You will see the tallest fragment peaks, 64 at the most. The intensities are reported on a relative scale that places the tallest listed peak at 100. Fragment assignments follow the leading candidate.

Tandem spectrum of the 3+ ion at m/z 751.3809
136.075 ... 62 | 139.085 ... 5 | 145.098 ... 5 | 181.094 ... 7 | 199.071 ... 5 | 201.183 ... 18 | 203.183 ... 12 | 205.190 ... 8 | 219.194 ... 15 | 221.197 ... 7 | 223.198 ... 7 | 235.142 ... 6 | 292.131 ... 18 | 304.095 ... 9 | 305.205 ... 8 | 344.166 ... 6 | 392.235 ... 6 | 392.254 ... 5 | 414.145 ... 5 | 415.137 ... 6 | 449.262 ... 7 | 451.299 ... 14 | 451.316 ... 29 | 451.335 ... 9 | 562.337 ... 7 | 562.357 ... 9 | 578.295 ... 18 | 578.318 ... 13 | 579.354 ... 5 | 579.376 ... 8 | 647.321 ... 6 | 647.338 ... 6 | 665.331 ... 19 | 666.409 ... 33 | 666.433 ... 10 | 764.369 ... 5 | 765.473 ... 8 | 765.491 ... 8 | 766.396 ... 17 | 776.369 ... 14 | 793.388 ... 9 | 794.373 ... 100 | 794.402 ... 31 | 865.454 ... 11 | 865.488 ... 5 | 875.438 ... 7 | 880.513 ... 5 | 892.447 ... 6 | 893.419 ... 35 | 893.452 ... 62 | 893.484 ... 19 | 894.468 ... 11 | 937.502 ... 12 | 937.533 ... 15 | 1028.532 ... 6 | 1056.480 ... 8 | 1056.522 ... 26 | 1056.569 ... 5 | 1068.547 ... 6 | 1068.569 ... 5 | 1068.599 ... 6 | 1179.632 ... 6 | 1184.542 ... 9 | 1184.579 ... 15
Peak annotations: 136.08: imm(Y); 292.13: int. YQ; 304.10: int. MGD; 449.26: b2; 451.32: y1; 562.36: y2-NH3; 578.32: b3; 579.38: y2; 647.34: b4-H2O; 665.33: b4; 666.41: y3; 765.47: y4; 776.37: b5-H2O; 794.37: b5; 794.40: y11++; 865.45: a6; 875.44: b6-H2O; 880.51: y5; 893.42: y13-H2O++; 893.45: b6; 937.53: y6; 1056.52: b7; 1068.57: y7; 1184.58: b8
Likeliest peptide: (itraq8)-SGESEVYQMGDVSQK(itraq8)
Match confidence: firm
PTMs: an iTRAQ 8-plex tag on the N-terminus and an iTRAQ 8-plex tag on K15; Formula: C81[13C]14H154N24[15N]2O34S; Precursor mass error: -1.9 ppm; Matched intensity: 62%; Cleavages seen: 13 of 14; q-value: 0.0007; Protein match: Single-stranded DNA-binding protein, mitochondrial (SSBP1, A0ABI7YWW2); Location: 67-81; Precursor neutral mass: 2251.121 Da

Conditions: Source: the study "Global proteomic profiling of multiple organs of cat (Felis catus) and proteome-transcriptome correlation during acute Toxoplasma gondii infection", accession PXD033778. This one is from Felis catus. Sample conditions: time: 7 days post-infection. Digestion: trypsin. What were the spectra measured on? TripleTOF 5600.